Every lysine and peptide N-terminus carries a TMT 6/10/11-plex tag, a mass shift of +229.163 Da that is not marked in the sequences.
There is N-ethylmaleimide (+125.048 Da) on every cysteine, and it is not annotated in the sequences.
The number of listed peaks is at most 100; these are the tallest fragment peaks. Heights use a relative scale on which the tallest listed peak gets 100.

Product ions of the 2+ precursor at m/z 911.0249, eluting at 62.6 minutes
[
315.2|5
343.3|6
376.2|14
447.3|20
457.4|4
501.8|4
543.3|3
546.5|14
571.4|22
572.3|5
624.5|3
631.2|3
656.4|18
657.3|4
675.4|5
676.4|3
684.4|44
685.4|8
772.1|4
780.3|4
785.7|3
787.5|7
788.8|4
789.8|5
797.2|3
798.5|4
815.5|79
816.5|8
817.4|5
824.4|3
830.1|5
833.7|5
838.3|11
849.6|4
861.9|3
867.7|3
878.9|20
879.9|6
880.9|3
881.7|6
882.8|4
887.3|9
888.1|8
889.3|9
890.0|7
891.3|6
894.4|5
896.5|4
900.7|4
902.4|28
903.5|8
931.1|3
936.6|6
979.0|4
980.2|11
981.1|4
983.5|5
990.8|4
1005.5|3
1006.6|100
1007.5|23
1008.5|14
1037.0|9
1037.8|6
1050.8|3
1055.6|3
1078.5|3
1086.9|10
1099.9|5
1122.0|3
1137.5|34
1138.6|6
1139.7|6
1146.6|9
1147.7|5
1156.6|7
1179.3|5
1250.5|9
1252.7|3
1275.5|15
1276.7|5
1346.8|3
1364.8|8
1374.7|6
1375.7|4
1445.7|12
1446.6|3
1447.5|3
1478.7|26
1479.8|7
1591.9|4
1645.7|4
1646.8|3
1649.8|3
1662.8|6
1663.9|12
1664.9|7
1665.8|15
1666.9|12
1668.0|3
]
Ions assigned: 376.2 y1; 447.3 y2; 546.5 y3; 675.4 y4; 838.3 y5; 1006.6 y7; 1137.5 y8; 1250.5 y9; 1364.8 y10; 1478.7 y11; 343.3 b1; 457.4 b2; 571.4 b3; 684.4 b4; 815.5 b5; 983.5 b7; 1146.6 b8; 1275.5 b9; 1374.7 b10; 1445.7 b11; 798.5 b5-NH3; 894.4 b6-H2O; 315.2 a1; 543.3 a3; 656.4 a4; 787.5 a5; 572.3 b3+i; 676.4 y4+i; 685.4 b4+i; 816.5 b5+i; 1007.5 y7+i; 1138.6 y8+i; 1147.7 b8+i; 1276.7 b9+i; 1375.7 b10+i; 1446.6 b11+i; 1479.8 y11+i
Call: INNLMPAYEVAK
Estimated confidence: 0.99
PTMs: only the fixed ones | Formula: C77[13C]8H139N17[15N]2O22S | Calculated mass: 1820.0272 Da | Cleavages seen: 10 of 11 | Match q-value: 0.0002

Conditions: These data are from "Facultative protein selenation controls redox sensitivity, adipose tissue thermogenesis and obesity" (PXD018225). Sample: Mus musculus. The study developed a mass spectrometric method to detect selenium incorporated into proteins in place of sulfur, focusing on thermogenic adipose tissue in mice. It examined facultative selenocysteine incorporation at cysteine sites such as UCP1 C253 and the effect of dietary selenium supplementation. Tissue homogenized with TCEP and iodoacetamide or NEM alkylation, LysC/trypsin digestion, C18 SPE; nanoLC C18 180 min gradient, data-dependent MS/MS on Orbitrap (Fusion/Velos), some experiments with TMT SPS-MS3 quantitation. Peptides were produced with trypsin as the protease. Measured on LTQ Orbitrap Velos (CID). Fragment m/z values are accurate only to about 0.5.